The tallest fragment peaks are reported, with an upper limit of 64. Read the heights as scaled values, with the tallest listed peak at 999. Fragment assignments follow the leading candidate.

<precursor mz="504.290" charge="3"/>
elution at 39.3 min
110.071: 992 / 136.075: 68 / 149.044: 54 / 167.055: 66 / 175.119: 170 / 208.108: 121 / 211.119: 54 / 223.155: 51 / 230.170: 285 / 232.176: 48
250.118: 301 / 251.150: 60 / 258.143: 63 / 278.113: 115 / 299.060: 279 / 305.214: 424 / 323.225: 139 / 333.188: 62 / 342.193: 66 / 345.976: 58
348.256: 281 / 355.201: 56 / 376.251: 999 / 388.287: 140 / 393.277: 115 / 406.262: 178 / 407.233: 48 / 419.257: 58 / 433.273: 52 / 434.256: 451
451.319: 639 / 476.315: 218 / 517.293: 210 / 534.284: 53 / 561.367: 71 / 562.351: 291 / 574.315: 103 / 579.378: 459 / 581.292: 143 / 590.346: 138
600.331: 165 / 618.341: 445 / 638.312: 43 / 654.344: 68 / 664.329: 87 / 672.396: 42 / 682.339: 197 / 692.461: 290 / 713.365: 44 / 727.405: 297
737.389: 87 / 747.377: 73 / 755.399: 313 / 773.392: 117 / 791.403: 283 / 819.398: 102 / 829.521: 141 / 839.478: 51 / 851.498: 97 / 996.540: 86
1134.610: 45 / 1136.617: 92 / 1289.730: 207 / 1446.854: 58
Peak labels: 451.32 -> y1; 579.38 -> y2; 692.46 -> y3; 829.52 -> y4; 434.26 -> b1; 581.29 -> b2; 682.34 -> b3; 819.40 -> b4; 561.37 -> y2-H2O; 562.35 -> y2-NH3; 517.29 -> b2-CH4SO; 618.34 -> b3-CH4SO; 664.33 -> b3-H2O; 755.40 -> b4-CH4SO; 996.54 -> b6-CH4SO; 406.26 -> a1; 654.34 -> a3; 791.40 -> a4; 110.07 -> imm(H); 305.21 -> tag ion
Leading candidate: (+304.21)-EM(+15.99)THLQK(+304.21)
Posterior probability: 99%
Also possible: none
Elemental formula: C53[13C]14H113N13[15N]4O19S
Matched intensity: 51%
Bonds covered: 6 of 6
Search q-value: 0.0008
Source protein: Structural maintenance of chromosomes protein 1A (Smc1a, Q9CU62)
Protein positions: 904-910
Organism: Mus musculus

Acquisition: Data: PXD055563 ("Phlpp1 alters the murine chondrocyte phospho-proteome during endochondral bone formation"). Organism: Mus musculus. The sample: material: chondrocytes; extract: total protein (unenriched); fraction: 02. Protease: trypsin. These spectra were measured on Orbitrap Fusion Lumos.